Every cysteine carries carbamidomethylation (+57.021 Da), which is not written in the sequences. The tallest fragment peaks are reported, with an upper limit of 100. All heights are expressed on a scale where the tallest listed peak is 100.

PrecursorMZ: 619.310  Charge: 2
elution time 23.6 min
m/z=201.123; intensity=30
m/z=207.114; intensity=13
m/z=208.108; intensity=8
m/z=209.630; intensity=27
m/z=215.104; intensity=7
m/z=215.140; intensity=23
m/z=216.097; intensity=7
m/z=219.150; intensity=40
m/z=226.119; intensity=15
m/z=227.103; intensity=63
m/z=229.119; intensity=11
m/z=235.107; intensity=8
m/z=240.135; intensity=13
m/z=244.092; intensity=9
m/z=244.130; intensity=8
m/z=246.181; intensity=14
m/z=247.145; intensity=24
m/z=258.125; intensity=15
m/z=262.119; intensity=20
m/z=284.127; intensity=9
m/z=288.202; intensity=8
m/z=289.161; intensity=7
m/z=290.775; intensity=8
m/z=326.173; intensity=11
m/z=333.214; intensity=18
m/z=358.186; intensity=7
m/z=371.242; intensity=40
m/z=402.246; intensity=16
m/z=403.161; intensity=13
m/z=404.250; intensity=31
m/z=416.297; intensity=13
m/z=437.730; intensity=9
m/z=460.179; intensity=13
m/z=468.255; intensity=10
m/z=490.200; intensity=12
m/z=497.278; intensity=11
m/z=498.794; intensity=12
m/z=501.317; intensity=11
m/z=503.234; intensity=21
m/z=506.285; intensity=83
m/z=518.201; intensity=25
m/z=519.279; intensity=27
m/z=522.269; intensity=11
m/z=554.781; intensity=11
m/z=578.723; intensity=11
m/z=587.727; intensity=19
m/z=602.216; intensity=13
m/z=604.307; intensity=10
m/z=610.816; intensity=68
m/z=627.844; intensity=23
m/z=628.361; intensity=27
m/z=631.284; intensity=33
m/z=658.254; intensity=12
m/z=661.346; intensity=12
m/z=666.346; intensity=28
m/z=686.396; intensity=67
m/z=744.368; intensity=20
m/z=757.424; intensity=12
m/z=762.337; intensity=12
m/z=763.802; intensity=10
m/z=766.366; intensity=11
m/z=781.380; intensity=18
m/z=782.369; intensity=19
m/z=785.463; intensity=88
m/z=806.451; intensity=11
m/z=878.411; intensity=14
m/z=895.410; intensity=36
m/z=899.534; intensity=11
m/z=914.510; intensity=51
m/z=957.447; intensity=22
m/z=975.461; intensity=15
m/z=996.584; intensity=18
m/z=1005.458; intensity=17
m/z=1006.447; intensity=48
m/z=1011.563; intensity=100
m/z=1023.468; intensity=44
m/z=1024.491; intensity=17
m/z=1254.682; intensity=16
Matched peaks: {"b2+": 215.140, "y2+": 246.181, "b3-NH3+": 326.173, "y3+": 333.214, "y4+": 404.250, "y9-H2O++": 503.234, "y5+": 519.279, "y6+": 666.346, "y7+": 781.380, "y8+": 895.410, "y9-H2O+": 1005.458, "y9-NH3+": 1006.447, "y9+": 1023.468}
Match: TIQNDFDASVK
Posterior probability: 99%
Mods: none
Monoisotopic mass: 1236.5986 Da
Bonds covered: 8 of 10
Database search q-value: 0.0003
Protein match: Serine protease inhibitor 77Ba-like (LOC113509391, A0A6J1W742)
Taxon: Galleria mellonella
Order not fixed by the main ion series: T1-I2, V10-K11

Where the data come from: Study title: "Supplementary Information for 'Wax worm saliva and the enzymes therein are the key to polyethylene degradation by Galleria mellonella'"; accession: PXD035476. Origin (species): Galleria mellonella. The study asks whether wax worm (Galleria mellonella larva) saliva and its enzymes oxidize and depolymerize polyethylene. Saliva proteins were profiled by shotgun proteomics, and fractions from size exclusion and ion exchange chromatography were analysed to narrow down candidate oxidases. Experimental condition: material: saliva; time: larva; medium: beeswax. Proteins were proteolysed with trypsin. The measurements were made on Q Exactive HF.